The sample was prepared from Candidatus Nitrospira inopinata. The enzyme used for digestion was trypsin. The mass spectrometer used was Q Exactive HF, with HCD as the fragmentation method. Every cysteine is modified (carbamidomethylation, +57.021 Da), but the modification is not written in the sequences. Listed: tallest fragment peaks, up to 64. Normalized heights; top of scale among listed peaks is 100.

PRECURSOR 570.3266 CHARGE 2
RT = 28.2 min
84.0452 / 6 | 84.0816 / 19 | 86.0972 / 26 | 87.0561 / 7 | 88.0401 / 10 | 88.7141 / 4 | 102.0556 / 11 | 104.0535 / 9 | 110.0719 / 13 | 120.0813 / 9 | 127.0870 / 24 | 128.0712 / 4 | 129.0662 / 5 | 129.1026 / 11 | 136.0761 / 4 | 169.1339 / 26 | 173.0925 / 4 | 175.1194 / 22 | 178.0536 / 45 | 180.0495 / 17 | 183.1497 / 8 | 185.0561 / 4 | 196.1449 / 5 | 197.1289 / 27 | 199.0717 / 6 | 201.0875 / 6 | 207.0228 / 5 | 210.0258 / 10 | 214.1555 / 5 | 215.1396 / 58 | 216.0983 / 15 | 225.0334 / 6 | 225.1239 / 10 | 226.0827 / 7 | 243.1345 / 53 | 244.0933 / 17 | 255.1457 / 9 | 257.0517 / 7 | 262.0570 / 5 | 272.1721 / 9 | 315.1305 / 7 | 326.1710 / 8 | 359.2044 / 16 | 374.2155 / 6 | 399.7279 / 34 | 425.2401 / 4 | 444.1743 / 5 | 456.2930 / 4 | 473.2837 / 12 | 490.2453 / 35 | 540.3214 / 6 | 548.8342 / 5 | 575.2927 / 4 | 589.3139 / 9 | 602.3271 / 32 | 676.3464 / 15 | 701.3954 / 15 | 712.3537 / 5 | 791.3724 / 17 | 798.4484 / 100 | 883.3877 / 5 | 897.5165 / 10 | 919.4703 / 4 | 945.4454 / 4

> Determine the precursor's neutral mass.
The calculation (m/z − 1.00728) × 2 returns 1138.639 Da.

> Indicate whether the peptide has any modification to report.
Nope.

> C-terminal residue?
R, that is, arginine.

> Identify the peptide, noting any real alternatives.
EIVPVEVAQR (very strong, 99%)

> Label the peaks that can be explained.
798.4484 = y7, 215.1396 = a2, 243.1345 = b2, 399.7279 = y7^2, 602.3271 = y5, 197.1289 = VP internal, 169.1339 = VP-CO internal, 86.0972 = Imm-L/I, 175.1194 = y1, 701.3954 = y6, 473.2837 = y4, 102.0556 = a1, 897.5165 = y8, 225.1239 = b2-H2O, 326.1710 = PVE internal, 374.2155 = y3, 84.0452 = Imm-E-H2O, 425.2401 = VPVE internal

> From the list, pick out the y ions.
y1, y3, y4, y5, y6, y7 and y8.

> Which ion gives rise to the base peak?
The peak at m/z 798.4484 comes from y7, that is, the last 7 residues (PVEVAQR), charge 1+.